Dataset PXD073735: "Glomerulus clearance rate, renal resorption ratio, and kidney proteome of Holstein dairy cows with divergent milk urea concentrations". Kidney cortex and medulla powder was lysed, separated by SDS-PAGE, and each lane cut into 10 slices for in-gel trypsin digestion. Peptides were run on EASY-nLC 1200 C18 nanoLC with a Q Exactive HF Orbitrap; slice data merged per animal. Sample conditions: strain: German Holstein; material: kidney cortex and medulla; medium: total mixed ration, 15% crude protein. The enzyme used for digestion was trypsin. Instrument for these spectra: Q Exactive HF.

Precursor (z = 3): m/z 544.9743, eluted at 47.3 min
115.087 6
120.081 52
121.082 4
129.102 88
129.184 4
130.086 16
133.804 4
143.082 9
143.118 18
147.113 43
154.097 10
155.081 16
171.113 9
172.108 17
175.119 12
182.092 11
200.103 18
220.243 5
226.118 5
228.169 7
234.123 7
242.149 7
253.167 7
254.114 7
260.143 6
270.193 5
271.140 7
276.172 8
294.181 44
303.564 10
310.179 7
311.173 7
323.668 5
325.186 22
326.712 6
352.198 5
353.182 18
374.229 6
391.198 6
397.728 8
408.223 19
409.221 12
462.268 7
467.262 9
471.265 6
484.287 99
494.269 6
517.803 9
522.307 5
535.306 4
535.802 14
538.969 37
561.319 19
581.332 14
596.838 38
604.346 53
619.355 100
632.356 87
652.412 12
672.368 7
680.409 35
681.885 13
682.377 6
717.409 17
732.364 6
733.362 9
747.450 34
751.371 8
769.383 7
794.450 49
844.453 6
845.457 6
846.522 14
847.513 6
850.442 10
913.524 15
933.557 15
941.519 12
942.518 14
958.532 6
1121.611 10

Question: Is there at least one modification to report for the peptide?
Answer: No reportable modification.

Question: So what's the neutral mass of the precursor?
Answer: Mass (neutral) 1631.901 Da, computed as (m/z − 1.00728) × 3.

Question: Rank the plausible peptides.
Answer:
  QAAVAASTSVKPIFSR (confidence 0.99)

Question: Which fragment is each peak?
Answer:
115.087: int. AA-CO
120.081: immonium F
143.082: int. AA
143.118: int. AV-CO
171.113: int. AV
172.108: a2
175.119: y1
182.092: b2-H2O
200.103: b2
228.169: int. VK
242.149: int. AAV
254.114: b3-NH3
271.140: b3
310.179: y5^2+
352.198: b4-H2O
353.182: b4-NH3
374.229: y6^2+
409.221: y3
494.269: b6-H2O
517.803: y9^2+
522.307: y4
538.969: p-H2O^3+
561.319: y10^2+
596.838: y11^2+
619.355: y5
632.356: y12^2+
681.885: y13^2+
717.409: y14^2+
747.450: y6
769.383: b9-H2O
846.522: y7
933.557: y8

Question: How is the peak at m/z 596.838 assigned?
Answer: That peak, m/z 596.838, is y11^2+: the last 11 residues (ASTSVKPIFSR), charge 2+.

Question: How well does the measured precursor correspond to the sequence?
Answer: m/z calculated: 544.9738. Resulting error: +1.0 ppm.

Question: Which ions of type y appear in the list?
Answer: y1, y3, y4, y5, y6, y7, y8, y9, y10, y11, y12, y13 and y14.

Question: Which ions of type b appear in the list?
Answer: b2 and b3.